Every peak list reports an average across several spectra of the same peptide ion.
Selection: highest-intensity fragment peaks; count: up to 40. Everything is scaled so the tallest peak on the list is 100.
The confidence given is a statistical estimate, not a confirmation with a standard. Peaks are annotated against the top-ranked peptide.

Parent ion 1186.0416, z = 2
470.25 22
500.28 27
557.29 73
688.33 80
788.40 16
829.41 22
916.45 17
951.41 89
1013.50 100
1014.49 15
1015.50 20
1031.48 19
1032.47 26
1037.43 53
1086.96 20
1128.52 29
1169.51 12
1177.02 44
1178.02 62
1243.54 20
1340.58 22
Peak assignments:
- 500.28: y4
- 557.29: y5
- 688.33: y6
- 1013.50: y9
- 1340.58: y12
- 951.41: y17 2+
- 1037.43: y19 2+
- 1086.96: y20 2+
- 470.25: b5
- 829.41: b8
- 916.45: b9
- 1031.48: b10
- 1128.52: b11
- 1243.54: b12
- 1177.02: parent-H2O 2+
Call: VVVGDPFN[Deamidated]SDPDDPEVMGPEVR
Est. probability: 99%
Theoretical neutral mass: 2370.0686 Da | Share of listed intensity explained: 81% | Stretches of unproven order: G4-D5, P6-N8, P14-V16, P19-R22

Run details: In terms of species, the sample is from Zea mays. The fragmentation method was CID.